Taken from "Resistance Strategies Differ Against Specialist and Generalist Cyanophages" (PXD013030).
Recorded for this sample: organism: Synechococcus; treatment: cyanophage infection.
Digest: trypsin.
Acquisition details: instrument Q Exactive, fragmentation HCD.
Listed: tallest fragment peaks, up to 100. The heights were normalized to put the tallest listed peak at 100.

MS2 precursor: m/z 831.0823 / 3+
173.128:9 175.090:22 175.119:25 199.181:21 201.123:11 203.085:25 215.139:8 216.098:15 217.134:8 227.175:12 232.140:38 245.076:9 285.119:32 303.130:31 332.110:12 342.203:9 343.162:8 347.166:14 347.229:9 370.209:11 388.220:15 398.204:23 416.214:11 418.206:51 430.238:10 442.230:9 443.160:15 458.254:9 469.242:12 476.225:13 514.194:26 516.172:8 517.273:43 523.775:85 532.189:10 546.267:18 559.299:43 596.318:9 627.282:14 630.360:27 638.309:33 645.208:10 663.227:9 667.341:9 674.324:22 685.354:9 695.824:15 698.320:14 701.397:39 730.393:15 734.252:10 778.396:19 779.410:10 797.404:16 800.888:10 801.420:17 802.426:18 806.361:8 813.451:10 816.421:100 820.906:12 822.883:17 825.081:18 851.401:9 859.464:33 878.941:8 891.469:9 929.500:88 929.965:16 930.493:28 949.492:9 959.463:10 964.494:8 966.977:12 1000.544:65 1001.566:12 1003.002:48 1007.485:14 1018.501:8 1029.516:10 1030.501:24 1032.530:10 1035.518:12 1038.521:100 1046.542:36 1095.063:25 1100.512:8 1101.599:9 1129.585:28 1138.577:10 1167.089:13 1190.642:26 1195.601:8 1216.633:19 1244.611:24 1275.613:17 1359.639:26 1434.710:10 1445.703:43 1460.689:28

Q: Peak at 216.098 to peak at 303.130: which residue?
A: It works out to 87.032, which fits serine (S) (residue mass 87.032).

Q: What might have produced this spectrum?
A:
1. TGGSIAFTRPLN(deam)GGDPFKDTPWR - confident, 99%

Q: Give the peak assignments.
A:
1038.521	y18 2+
523.775	y8 2+
1003.002	y17 2+
1445.703	b15
559.299	y4
1046.542	y8
638.309	y11 2+
285.119	b4-H2O
303.130	b4
175.119	y1
1095.063	y19 2+
398.204	b5-H2O
674.324	y5
778.396	y21 3+
1216.633	b12
802.426	y6
825.081	prec-H2O 3+
1275.613	y11
797.404	y22 3+
216.098	b3
695.824	y12 2+
388.220	a5
1167.089	y21 2+
469.242	b6-H2O
966.977	b19 2+
416.214	b5
1138.577	y20 2+
800.888	y14 2+
1029.516	y8-NH3
442.230	int(KDTP)
891.469	b9
458.254	y3
1101.599	b11
949.492	y7
343.162	int(LN(deam)GG)
878.941	y15 2+
1195.601	y22 2+